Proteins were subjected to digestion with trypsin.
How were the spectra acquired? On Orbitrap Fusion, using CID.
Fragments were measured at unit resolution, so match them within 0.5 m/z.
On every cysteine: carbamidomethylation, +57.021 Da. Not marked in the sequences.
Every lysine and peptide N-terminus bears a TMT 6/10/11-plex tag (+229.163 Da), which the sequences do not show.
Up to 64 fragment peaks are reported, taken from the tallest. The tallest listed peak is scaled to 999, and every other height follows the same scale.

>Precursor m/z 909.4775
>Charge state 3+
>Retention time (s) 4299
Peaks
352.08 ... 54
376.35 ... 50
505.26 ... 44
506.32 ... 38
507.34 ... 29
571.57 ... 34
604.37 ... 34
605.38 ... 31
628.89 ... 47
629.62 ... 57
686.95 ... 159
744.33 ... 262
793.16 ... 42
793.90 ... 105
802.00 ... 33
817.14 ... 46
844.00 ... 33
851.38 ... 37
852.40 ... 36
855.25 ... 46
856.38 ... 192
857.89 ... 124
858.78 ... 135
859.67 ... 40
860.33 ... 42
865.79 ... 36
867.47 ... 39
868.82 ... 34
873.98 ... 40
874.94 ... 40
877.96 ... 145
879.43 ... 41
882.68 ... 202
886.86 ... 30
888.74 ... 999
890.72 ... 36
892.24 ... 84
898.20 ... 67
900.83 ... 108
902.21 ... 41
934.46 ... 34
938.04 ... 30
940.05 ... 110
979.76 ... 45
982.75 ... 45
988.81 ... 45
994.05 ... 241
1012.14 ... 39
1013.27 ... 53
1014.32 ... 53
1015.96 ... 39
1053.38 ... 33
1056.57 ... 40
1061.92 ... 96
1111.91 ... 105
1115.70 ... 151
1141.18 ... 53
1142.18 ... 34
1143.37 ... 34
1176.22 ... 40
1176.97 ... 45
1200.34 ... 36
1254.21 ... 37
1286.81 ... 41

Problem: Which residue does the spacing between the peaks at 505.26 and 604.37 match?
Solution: They sit 99.11 apart, and that matches valine (V) (residue mass 99.07).

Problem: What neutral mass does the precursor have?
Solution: Using (m/z − 1.00728) × 3, the mass is 2725.411 Da.

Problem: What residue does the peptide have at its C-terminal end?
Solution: Residue: lysine (K).

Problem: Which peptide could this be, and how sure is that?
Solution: KDVVIQDDDVECTM(ox)VEK (prob. 99%)

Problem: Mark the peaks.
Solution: y_2 = 505.26 | y_3 = 604.37 | b_9++ = 744.33 | b_12++ = 938.04 | b_15++ = 1111.91